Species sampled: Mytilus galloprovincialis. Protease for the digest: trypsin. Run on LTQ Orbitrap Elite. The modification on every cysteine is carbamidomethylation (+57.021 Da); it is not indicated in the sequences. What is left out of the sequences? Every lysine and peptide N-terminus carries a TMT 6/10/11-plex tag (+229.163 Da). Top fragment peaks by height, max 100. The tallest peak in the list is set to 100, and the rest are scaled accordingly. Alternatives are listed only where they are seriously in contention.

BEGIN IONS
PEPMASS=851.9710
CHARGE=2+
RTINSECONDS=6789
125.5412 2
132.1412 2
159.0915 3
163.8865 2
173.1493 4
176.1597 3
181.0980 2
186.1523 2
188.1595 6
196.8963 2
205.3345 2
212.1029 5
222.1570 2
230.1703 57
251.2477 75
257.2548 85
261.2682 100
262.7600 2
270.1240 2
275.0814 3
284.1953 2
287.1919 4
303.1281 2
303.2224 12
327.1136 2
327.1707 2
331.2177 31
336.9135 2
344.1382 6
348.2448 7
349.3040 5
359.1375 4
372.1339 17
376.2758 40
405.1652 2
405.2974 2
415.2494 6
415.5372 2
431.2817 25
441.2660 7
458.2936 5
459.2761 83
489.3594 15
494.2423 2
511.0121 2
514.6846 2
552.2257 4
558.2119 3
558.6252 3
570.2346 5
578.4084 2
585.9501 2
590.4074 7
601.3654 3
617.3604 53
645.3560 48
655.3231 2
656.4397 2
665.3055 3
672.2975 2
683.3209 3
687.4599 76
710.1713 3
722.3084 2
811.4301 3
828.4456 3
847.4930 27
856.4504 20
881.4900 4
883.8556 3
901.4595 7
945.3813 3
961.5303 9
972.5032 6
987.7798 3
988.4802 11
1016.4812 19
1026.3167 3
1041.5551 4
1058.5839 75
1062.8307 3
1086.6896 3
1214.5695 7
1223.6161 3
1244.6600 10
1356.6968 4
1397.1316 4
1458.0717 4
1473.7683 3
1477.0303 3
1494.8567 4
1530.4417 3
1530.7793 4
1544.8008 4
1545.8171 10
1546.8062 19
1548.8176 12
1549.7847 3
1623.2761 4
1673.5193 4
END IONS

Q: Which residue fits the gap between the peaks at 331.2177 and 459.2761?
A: The gap comes to 128.0584. The residue that fits is glutamine (Q), residue mass 128.0586.

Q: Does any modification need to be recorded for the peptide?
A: No, none to report.

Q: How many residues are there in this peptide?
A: Residue count: 10.

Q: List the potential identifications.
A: TQWPNCPTIK
How sure: 99%

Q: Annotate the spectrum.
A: 459.28 b2; 687.46 y4; 1058.58 y7; 230.17 tag ion; 617.36 a3; 645.36 b3; 376.28 y1; 331.22 b1; 847.49 y5; 431.28 a2; 856.45 b5; 1016.48 b6; 372.13 internal PNC; 489.36 y2; 303.22 a1; 988.48 a6; 1244.66 y8; 961.53 y6; 441.27 b2-H2O; 590.41 y3; 212.10 internal PN; 570.23 internal PNCPT; 359.14 internal CPT; 1041.56 y7-NH3; 683.32 internal PNCPTI; 558.21 internal WPNC; 275.08 internal NC; 159.09 Imm-W

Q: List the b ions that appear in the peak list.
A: b1, b2, b3, b5 and b6.

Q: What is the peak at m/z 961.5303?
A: The ion observed at m/z 961.5303 is y6. It represents the last 6 residues (NCPTIK), charge 1+.